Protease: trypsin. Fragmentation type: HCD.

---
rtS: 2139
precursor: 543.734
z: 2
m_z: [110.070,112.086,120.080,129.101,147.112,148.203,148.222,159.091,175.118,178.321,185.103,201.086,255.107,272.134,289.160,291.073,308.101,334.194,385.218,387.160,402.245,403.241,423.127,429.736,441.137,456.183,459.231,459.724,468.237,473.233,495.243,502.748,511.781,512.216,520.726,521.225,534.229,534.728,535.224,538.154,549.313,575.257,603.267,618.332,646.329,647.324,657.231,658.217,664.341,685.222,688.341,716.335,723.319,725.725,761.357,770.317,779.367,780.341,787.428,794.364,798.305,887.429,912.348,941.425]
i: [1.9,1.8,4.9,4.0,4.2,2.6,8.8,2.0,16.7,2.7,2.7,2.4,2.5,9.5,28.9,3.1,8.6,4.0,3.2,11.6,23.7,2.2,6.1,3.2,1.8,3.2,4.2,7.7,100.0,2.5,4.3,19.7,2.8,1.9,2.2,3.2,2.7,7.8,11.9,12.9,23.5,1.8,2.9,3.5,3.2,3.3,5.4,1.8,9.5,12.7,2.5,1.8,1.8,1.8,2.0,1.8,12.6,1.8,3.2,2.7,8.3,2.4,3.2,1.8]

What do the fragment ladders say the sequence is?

The precursor's neutral mass is 1085.453 Da, given m/z 543.734 and charge 2+.

The y ladder begins at 19.018 (water plus a proton) and is read from the C-terminus:
y1 175.118: +156.100 = R
y2 289.160: +114.042 = N
y3 402.245: +113.085 = L/I
y4 549.313: +147.068 = F
y5 664.341: +115.028 = D
y6 779.367: +115.026 = D
Interval from the last y ion to the full peptide (MH+): 307.09 = an open gap

Reading the b ions from the N-terminus, with a proton (1.007) as the start:
b ion 308.101: +307.094 = an open gap
b ion 423.127: +115.026 = D
b ion 538.154: +115.027 = D
b ion 685.222: +147.068 = F
b ion 798.305: +113.083 = L/I
b ion 912.348: +114.043 = N
From the final b ion to the whole peptide (MH+ minus water): 156.10 = R

Reading, N- to C-terminus: [307.094]DDFLNR (unresolved stretches are given as masses). I and L are not distinguished.

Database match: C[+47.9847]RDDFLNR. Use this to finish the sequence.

The gap of 307.094 is C[+47.9847]R, calculated 307.095.
The peptide's calculated mass is 1085.456 Da.

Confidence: 90%
Fragment annotation:
mz,ion
112.086,imm(R-NH3)
120.080,imm(F)
175.118,y(1)
272.134,y(2)-NH3
289.160,y(2)
291.073,b(2)-NH3
308.101,b(2)
385.218,y(3)-NH3
387.160,int RDD
402.245,y(3)
423.127,b(3)
459.231,y(7)-H2O++
459.724,y(7)-NH3++
468.237,y(7)++
534.229,int RDDF
534.728,p-H2O++
535.224,p-NH3++
538.154,b(4)
549.313,y(4)
646.329,y(5)-H2O
657.231,a(5)
664.341,y(5)
685.222,b(5)
761.357,y(6)-H2O
779.367,y(6)
798.305,b(6)
912.348,b(7)